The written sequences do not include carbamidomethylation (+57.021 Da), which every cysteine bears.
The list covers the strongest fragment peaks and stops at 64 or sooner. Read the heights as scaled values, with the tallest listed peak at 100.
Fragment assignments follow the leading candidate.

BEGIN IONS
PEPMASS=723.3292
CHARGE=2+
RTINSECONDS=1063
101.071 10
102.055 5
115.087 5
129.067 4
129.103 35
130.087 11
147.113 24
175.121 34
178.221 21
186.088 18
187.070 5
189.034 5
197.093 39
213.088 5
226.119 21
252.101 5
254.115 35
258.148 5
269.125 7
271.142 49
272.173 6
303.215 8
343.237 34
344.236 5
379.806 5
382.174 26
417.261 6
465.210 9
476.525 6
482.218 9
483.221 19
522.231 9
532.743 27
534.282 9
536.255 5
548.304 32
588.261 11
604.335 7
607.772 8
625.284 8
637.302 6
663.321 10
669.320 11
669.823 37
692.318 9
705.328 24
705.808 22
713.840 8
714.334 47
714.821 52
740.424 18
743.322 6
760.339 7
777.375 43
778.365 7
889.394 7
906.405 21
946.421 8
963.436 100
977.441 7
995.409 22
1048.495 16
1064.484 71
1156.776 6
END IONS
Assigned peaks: 175.121: y1 +R; 303.215: y2 +K; 417.261: y3 +N; 548.304: y4 +M; 663.321: y5 +D; 777.375: y6 +N; 906.405: y7 +E; 963.436: y8 +G; 482.218: y8++; 1064.484: y9 +T; 532.743: y9++; 625.284: y11++ +GQ; 197.093: b2 +VD(-h2o); 254.115: b3 +G; 382.174: b4 +Q; 483.221: b5 +T; 760.339: y6-NH3; 889.394: y7-NH3; 946.421: y8-NH3; 588.261: y10-NH3++; 465.210: b5-H2O; 522.231: b6-H2O; 226.119: a3; 714.334: precursor-H2O++; 714.821: precursor-NH3++; 186.088: int GQ; 187.070: int GE; 101.071: immonium Q; 102.055: immonium E; 778.365: y6 isotope
Rank 1: VD(-h2o)GQTGENDMNKR
Confidence: probable
Elemental formula: C56H92N20O23S; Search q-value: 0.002; Neutral mass: 1444.644 Da; Order not fixed by the main ion series: V1-D2

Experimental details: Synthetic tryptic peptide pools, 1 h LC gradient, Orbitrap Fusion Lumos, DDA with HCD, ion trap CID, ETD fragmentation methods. Sample details: run type: standard; material: synthetic tryptic peptide pool. The fragmentation method was HCD. The peptides are synthetic standards.